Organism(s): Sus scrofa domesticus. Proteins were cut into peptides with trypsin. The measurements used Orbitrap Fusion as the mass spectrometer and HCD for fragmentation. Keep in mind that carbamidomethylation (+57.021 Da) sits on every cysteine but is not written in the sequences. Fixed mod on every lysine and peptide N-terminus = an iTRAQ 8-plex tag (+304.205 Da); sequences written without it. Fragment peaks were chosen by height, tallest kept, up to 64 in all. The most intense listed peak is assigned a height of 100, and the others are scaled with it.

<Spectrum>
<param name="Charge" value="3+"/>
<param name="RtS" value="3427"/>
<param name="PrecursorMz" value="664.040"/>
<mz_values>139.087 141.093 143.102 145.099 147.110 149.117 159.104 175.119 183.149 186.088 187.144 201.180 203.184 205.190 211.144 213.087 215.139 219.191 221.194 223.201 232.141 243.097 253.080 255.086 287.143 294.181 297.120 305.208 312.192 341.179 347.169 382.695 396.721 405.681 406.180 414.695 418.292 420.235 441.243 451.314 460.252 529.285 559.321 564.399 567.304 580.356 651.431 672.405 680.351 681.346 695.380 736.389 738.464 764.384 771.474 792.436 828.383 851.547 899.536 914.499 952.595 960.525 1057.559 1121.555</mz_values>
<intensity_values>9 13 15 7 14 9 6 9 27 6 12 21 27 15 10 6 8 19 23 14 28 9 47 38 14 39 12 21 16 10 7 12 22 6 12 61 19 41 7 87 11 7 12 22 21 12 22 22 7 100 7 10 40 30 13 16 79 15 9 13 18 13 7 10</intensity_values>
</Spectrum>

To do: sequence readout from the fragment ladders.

At charge 3+, a precursor m/z of 664.040 gives a neutral mass of 1989.098 Da.

Beginning at water plus a proton (19.018), read the y ions from the C-terminus:
y1 451.314: +432.296 = K(+304.21)
y2 564.399: +113.085 = L/I
y3 651.431: +87.032 = S
y4 738.464: +87.033 = S
y5 851.547: +113.083 = L/I
y6 952.595: +101.048 = T
From the last y ion to the whole peptide (MH+): 1037.51 = a stretch of undetermined residues

b ladder (N-terminus first), start = proton (1.007):
b1 420.235: +419.228 = D with the terminal +304.21
b2 567.304: +147.069 = F
b3 681.346: +114.042 = N
b4 828.383: +147.037 = M(+15.99)

b 828.383 plus y 952.595 differs from the neutral mass plus two protons by 210.13 = a gap consistent with L/I + P

That gives DFNM[Oxidation](210.13 Da)TLSSLK; these steps do not settle the rest. Mass does not tell L from I, so L stands for either.

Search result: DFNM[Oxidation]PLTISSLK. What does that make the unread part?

The gap of 210.13 is PL, calculated 210.137.
Whole peptide: calculated 1989.107 Da, measured 1989.098.

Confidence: 99%
Marked peaks:
y1: 451.31
y2: 564.40
y3: 651.43
y4: 738.46
y5: 851.55
y6: 952.60
b1: 420.24
b2: 567.30
b3: 681.35
b4: 828.38
b4-CH4SO: 764.38
b7-H2O: 1121.56
internal PLT-H2O: 294.18
internal PLT: 312.19